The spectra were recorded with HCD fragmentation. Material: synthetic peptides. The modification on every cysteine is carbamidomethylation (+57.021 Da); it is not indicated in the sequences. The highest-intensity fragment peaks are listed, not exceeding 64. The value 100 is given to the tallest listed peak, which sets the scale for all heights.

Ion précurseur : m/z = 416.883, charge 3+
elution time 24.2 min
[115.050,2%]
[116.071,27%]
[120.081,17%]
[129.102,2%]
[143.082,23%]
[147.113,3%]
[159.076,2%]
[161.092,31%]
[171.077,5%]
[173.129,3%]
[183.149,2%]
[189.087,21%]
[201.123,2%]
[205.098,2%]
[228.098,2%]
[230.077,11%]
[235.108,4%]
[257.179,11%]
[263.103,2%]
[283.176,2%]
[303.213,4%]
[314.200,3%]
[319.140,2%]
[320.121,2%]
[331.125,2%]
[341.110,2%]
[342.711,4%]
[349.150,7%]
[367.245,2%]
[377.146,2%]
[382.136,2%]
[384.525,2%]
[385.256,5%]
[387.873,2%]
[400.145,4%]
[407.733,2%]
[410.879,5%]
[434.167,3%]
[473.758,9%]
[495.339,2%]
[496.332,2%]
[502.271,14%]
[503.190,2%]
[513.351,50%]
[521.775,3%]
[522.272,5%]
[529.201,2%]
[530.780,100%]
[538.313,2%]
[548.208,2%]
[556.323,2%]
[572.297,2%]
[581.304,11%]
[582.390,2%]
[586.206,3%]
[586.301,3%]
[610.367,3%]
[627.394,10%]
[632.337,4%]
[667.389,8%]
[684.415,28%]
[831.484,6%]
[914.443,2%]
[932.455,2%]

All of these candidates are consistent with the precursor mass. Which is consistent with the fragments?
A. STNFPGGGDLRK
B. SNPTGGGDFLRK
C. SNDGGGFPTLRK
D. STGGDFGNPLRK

D fits best. How many b and y ions does each candidate match? 6 for A, 3 for B, 3 for C and 14 for D.

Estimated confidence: high, 99%
Annotated peaks: y1 +K (147.113), y2 +R (303.213), y4 +PL (513.351), y4^2 (257.179), y5 +N (627.394), y5^2 (314.200), y6 +G (684.415), y6^2 (342.711), y7 +F (831.484), y8^2 +D (473.758), y9^2 +G (502.271), y10^2 +G (530.780), y11^2 +T (581.304), y11^3 (387.873), b2 +ST (189.087), y1-H2O (129.102), y4-H2O (495.339), y5-NH3 (610.367), y6-NH3 (667.389), y7-NH3^2 (407.733), y10-H2O^2 (521.775), y10-NH3^2 (522.272), y11-H2O^2 (572.297), b2-H2O (171.077), b3-H2O (228.098), b5-H2O (400.145), a2 (161.092), prec-H2O^3 (410.879), internal GG (115.050), internal TG (159.076), internal FG (205.098), internal GGD (230.077), internal DF-CO (235.108), internal DF (263.103), internal FGN (319.140), internal TGGD (331.125), internal PLR (367.245), internal GGDF (377.146), internal DFGN (434.167), imm. F (120.081)